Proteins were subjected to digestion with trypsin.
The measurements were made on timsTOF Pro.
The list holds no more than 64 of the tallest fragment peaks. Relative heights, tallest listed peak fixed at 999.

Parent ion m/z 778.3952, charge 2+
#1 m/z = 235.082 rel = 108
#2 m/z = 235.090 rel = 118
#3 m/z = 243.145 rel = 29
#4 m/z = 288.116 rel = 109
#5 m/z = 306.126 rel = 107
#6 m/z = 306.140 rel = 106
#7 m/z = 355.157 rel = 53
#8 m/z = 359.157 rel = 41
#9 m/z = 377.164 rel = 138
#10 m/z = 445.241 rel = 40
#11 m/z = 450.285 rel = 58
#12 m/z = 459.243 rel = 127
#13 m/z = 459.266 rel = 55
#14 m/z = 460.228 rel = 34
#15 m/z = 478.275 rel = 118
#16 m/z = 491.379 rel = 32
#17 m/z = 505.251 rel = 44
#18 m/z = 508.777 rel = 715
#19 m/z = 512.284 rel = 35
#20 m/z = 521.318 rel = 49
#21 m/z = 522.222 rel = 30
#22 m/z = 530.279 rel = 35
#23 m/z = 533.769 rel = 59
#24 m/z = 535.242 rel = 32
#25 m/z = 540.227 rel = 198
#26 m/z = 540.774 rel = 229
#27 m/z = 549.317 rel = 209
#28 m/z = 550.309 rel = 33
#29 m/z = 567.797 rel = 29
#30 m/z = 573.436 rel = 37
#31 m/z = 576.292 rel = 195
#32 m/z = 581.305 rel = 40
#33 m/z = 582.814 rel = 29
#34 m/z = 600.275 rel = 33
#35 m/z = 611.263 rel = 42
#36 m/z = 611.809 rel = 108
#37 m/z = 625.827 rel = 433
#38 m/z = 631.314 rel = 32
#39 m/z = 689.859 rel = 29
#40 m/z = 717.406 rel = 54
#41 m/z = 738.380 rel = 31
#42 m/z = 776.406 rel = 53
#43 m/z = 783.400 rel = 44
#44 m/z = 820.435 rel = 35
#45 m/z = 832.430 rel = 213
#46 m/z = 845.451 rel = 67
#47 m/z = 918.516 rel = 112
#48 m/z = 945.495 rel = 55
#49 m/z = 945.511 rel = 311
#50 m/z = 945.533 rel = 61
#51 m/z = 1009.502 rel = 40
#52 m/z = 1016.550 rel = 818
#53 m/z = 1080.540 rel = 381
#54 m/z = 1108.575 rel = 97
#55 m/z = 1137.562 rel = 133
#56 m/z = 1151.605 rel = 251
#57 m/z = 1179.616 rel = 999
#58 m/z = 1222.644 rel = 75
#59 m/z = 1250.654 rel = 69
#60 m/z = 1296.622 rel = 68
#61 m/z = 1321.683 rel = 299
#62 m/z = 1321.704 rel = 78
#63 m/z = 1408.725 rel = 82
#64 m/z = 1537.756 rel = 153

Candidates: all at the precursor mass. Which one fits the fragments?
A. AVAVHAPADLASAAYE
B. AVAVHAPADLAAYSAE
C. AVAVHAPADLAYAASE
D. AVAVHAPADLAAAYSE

C, peptide AVAVHAPADLAYAASE. Matches among the b and y ions: 10 for A, 13 for B, 17 for C and 12 for D.

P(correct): 99%
Fragment assignments:
ion	m/z
b12	1179.616
b11	1016.550
b11²⁺	508.777
b13²⁺	625.827
b10	945.511
b14	1321.683
b9	832.430
b6	549.317
y5	540.227
y4	377.164
y2	235.090
b5	478.275
y3-H2O	288.116
y3	306.126
b15	1408.725
b13	1250.654
y13-H2O	1296.622
b8	717.406
APAD internal	355.157
a6	521.318
y6	611.263
y4-H2O	359.157
b12-H2O²⁺	581.305
y5-H2O	522.222